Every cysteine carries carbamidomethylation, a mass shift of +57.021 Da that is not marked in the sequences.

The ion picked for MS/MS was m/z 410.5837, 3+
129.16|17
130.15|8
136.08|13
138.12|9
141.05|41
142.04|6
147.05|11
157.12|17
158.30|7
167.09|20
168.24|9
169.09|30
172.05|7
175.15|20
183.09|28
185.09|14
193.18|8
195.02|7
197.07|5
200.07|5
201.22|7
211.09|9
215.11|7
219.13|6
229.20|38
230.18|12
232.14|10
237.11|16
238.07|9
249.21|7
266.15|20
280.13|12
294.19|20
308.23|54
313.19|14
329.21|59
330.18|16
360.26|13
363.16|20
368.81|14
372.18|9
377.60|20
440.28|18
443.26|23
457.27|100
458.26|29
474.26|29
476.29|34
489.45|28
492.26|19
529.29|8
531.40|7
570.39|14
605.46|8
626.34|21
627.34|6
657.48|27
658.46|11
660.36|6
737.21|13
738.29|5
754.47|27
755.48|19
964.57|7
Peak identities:
147.05	y1+
360.26	y3+
457.27	y4+
229.20	y4++
570.39	y5+
657.48	y6+
329.21	y6++
754.47	y7+
964.57	y9+
531.40	y10++
169.09	b2+
266.15	b3+
363.16	b4+
476.29	b5+
660.36	b7+
440.28	y4-NH3+
141.05	a2+
658.46	y6+ isotope
Proposed peptides:
1. PAPPLPSLPGRK - confident, 99%
Modified residues: none | Bond coverage: 9 of 11 | From protein: Signal peptide peptidase SppA, 67K type (sppA, A0QSH0) | Protein's organism: Mycolicibacterium smegmatis | Neutral mass: 1228.729 Da | Order not fixed by the main ion series: P1-A2, G10-R11

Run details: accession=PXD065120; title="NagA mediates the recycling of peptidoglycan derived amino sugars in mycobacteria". The sample derives from Mycolicibacterium smegmatis. Experimental condition: material: whole cells; medium: Middlebrook 7H9; time: mid-exponential phase (OD600 0.8); genotype: nagA deletion mutant. Protease for the digest: trypsin. The instrument used was Orbitrap Fusion. Fragment tolerance: 0.5 m/z.